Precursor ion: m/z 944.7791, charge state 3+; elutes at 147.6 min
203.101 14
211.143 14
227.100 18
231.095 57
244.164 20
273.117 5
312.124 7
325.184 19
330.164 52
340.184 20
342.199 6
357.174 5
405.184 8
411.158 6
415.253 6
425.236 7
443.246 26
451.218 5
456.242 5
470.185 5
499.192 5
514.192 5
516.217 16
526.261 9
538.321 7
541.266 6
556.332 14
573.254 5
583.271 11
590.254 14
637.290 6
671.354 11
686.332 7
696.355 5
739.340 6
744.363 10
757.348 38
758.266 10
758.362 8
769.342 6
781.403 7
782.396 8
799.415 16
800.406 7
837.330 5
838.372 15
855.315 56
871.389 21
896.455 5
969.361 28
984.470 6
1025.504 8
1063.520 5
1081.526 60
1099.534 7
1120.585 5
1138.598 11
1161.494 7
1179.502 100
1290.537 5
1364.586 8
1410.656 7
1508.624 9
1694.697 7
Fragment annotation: [(244.164, "y2+"), (411.158, "y3+"), (758.266, "y6+"), (855.315, "y7+"), (969.361, "y8+"), (1179.502, "y10+"), (590.254, "y10++"), (1364.586, "y12+"), (1508.624, "y14+"), (1694.697, "y15+"), (231.095, "b2+"), (330.164, "b3+"), (443.246, "b4+"), (556.332, "b5+"), (671.354, "b6+"), (799.415, "b7+"), (896.455, "b8+"), (1025.504, "b9+"), (1138.598, "b10+"), (573.254, "y5-H3PO4+"), (757.348, "y7-H3PO4+"), (837.330, "y7-H2O+"), (871.389, "y8-H3PO4+"), (984.470, "y9-H3PO4+"), (1081.526, "y10-H3PO4+"), (1161.494, "y10-H2O+"), (541.266, "y10-H3PO4++"), (1290.537, "y11-NH3+"), (1410.656, "y14-H3PO4+"), (425.236, "b4-H2O+"), (538.321, "b5-H2O+"), (781.403, "b7-H2O+"), (782.396, "b7-NH3+"), (1120.585, "b10-H2O+"), (203.101, "a2+"), (415.253, "a4+"), (211.143, "internal PI"), (227.100, "internal PE"), (273.117, "internal SGQ"), (325.184, "internal PIN"), (340.184, "internal PEI"), (342.199, "internal EVL"), (357.174, "internal LDQ"), (470.185, "internal DQPE"), (526.261, "internal PEIW")]
Top candidate: TEVLLDQPEIWGSGQPINPSMES[Phospho]PK
Conf.: 60%
Runners-up: TEVLLDQPEIWGSGQPINPS[Phospho]MESPK, probability 40%
The fragments leave the site open.
Precursor neutral mass: 2831.315 Da

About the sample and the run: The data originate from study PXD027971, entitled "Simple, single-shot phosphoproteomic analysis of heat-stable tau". The study's record names Macaca mulatta and Rattus norvegicus. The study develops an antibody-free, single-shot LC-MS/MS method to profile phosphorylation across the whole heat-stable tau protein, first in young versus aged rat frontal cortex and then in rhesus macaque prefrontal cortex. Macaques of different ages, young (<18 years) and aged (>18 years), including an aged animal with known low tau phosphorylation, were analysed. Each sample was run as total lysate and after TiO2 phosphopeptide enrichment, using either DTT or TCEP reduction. Sample details: material: dorsolateral prefrontal cortex; time: 25.3 years of age; age group: aged; extract: heat-stable fraction, TiO2 phosphopeptide enrichment. Protease used: trypsin. Mass spectrometer: Q Exactive.